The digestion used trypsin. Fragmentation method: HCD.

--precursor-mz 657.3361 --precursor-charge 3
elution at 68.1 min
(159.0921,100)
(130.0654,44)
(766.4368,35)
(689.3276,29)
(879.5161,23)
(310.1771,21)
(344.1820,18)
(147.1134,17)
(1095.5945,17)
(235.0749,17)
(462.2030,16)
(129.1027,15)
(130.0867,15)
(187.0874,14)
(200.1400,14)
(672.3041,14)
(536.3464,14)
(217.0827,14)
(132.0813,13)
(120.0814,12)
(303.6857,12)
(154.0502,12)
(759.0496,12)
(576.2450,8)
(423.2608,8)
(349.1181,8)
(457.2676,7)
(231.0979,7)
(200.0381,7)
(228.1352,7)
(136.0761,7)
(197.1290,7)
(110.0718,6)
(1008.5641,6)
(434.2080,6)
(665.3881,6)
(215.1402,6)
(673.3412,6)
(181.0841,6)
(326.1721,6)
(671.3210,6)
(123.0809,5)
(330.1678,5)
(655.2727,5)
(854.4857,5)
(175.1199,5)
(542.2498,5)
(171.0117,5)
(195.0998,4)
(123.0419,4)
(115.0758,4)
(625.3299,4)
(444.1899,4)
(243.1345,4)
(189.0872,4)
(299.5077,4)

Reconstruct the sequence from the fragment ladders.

The neutral mass of the precursor (m/z 657.3361, 3+) is 1968.986 Da.

y fragments, read from the C-terminus, starting with one water and one proton (19.018):
y1 147.1134: +128.0956 = K
y2 310.1771: +163.0637 = Y
y3 423.2608: +113.0837 = L/I
y4 536.3464: +113.0856 = L/I
y5 665.3881: +129.0417 = E
y6 766.4368: +101.0487 = T
y7 879.5161: +113.0793 = L/I
y8 1008.5641: +129.0480 = E
y9 1095.5945: +87.0304 = S
Beyond the last y ion, up to the whole peptide (MH+): 874.40 = a gap, left open

The b ions, taken from the N-terminus, build up from a proton (1.007):
b2 235.0749: +234.0676 = a gap that may be M(+15.99) + S (this step gives no order)
b3 349.1181: +114.0432 = N
b4 462.2030: +113.0849 = L/I
b5 576.2450: +114.0420 = N
b6 689.3276: +113.0826 = L/I

Given the precursor mass, the b ion at 689.3276 and the y ion at 1095.5945 break bonds that are 186.08 apart: W

Together the steps give {234.0676}NLNLWSELTELLYK, with each open stretch written as its mass. Leu and Ile weigh the same, so both are written L.

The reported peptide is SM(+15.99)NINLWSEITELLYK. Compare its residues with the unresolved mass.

The gap of 234.0676 is SM(+15.99), calculated 234.067.
The peptide's calculated mass is 1968.987 Da.

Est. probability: 0.99
Peak annotations: 147.1134 is y1, 310.1771 is y2, 423.2608 is y3, 536.3464 is y4, 665.3881 is y5, 766.4368 is y6, 879.5161 is y7, 1008.5641 is y8, 1095.5945 is y9, 235.0749 is b2, 349.1181 is b3, 462.2030 is b4, 576.2450 is b5, 689.3276 is b6, 129.1027 is y1-H2O, 130.0867 is y1-NH3, 444.1899 is b4-H2O, 625.3299 is b6-CH4SO, 671.3210 is b6-H2O, 672.3041 is b6-NH3, 434.2080 is a4, 189.0872 is internal SE-CO, 197.1290 is internal IT-H2O, 200.1400 is internal NI-CO, 215.1402 is internal IT, 217.0827 is internal SE, 228.1352 is internal NI, 231.0979 is internal TE, 243.1345 is internal EI, 326.1721 is internal EIT-H2O, 330.1678 is internal SEI, 344.1820 is internal EIT, 457.2676 is internal ITEL, 136.0761 is imm. Y, 159.0921 is imm. W